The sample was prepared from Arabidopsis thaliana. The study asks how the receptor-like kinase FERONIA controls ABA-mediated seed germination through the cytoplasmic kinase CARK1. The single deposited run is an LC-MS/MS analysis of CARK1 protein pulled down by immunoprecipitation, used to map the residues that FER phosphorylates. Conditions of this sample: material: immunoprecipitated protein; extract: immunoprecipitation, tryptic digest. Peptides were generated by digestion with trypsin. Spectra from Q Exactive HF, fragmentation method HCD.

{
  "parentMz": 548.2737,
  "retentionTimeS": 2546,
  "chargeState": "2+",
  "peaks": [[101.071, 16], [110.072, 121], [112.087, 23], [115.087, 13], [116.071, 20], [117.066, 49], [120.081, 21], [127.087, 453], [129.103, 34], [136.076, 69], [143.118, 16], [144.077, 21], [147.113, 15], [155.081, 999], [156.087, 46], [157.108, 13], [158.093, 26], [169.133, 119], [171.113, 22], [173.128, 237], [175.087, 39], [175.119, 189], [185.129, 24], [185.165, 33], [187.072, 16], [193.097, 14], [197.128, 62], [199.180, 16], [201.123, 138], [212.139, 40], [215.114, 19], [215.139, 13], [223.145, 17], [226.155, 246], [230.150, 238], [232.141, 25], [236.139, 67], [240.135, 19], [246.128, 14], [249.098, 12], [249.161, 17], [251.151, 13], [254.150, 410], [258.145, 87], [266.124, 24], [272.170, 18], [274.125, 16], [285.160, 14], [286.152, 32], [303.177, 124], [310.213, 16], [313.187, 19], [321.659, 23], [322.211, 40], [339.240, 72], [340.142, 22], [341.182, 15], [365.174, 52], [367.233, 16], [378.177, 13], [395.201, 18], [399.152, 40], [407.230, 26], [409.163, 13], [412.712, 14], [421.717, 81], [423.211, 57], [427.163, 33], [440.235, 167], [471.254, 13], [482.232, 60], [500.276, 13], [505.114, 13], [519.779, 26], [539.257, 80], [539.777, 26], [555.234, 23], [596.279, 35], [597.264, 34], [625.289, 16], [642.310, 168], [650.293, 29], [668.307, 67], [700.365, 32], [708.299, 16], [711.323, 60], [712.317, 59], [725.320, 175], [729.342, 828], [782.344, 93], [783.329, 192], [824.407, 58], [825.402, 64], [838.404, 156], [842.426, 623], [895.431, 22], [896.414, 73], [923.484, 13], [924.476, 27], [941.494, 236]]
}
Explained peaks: 112.087 = Imm-R-NH3 | 117.066 = a(1) | 136.076 = Imm-Y | 157.108 = y(1)-H2O | 158.093 = y(1)-NH3 | 175.119 = y(1) | 215.114 = y(2)-NH3 | 230.150 = a(2) | 232.141 = y(2) | 240.135 = b(2)-H2O | 258.145 = b(2) | 378.177 = y(3)-NH3 | 395.201 = y(3) | 482.232 = y(4) | 539.257 = y(5) | 650.293 = y(6)-H2O | 668.307 = y(6) | 708.299 = y(7)-NH3 | 725.320 = y(7) | 838.404 = y(8)
Peptide call: (+57.02)-SLIGEGSYGR
Confidence: low